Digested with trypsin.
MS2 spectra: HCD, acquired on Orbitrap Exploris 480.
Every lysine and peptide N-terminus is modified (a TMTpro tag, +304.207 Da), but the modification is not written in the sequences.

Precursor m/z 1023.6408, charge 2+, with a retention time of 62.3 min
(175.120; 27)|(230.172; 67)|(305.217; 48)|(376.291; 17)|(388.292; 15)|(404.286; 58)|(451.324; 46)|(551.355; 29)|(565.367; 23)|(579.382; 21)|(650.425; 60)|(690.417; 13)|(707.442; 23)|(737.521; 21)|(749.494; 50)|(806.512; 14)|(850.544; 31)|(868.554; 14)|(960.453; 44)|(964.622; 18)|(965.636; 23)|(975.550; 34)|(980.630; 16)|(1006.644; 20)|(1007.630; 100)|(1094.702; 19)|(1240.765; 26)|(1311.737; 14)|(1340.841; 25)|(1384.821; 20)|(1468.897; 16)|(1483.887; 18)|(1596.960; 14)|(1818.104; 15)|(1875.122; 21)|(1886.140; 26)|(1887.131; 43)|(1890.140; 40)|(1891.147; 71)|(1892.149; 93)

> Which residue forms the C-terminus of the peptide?
Lysine, K.

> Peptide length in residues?
9 amino acid residues.

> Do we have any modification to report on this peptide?
Negative.

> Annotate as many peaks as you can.
451.32 = y1 | 579.38 = y2 | 707.44 = y3 | 806.51 = y4 | 404.29 = b1 | 965.64 = b3 | 1240.77 = b5 | 690.42 = y3-NH3 | 376.29 = a1 | 305.22 = tag ion

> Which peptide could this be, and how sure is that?
  VKEQFVQQK (0.99)

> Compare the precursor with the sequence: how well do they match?
Computed m/z 1023.6300, giving +10.5 ppm error.

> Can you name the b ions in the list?
b1, b3 and b5.

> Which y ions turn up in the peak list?
y1, y2, y3 and y4.

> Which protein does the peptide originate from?
Golgin subfamily A member 3 (Golga3, P55937), residues 837 to 845.